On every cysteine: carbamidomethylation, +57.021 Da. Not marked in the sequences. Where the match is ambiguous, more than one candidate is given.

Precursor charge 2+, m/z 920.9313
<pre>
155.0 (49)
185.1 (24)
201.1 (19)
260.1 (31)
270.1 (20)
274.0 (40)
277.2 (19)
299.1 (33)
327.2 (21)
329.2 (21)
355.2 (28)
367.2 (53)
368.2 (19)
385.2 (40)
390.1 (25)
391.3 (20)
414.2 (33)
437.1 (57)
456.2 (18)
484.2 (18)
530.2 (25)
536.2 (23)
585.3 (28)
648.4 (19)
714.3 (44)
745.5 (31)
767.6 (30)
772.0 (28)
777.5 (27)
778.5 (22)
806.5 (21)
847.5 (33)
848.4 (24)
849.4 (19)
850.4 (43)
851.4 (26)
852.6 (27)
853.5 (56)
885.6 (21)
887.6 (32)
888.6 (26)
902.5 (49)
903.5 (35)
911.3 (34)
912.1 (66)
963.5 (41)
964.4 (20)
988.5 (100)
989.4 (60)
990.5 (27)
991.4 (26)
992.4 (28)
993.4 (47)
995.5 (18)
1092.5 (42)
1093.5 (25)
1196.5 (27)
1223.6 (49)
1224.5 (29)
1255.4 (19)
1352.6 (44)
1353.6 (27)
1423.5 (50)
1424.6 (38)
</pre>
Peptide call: ASMQAEMELK[Label:13C(6)15N(2)]EEEAAR[Label:13C(6)15N(4)]
Estimated probability: 99%
Modified residues: a heavy SILAC label on K10 and a heavy SILAC label on R16; Molecular formula: C61[13C]12H123N15[15N]6O29S2; Monoisotopic mass: 1839.8462 Da; Precursor error: +1.0 ppm; Explained intensity: 34%; Bonds covered: 12 of 15; Source protein: Differentially expressed in FDCP 6 homolog (DEF6, Q9H4E7); Precursor neutral mass: 1839.848 Da
Fragment annotation:
185.1,y(1)+
327.2,y(3)+
390.1,a(4)+
456.2,y(4)+
585.3,y(5)+
714.3,y(6)+
850.4,y(7)+
851.4,y(7)+ 13C
885.6,y(15)++
912.1,precursor-H2O++
963.5,y(8)+
964.4,y(8)+ 13C
991.4,b(9)+
1092.5,y(9)+
1093.5,y(9)+ 13C
1223.6,y(10)+
1224.5,y(10)+ 13C
1352.6,y(11)+
1353.6,y(11)+ 13C
1423.5,y(12)+
1424.6,y(12)+ 13C

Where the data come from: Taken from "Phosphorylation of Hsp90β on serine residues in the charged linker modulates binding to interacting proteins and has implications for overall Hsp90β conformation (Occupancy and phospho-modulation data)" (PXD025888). The sample was prepared from Homo sapiens. Instrument: Orbitrap Fusion. Fragment m/z values are accurate only to about 0.5.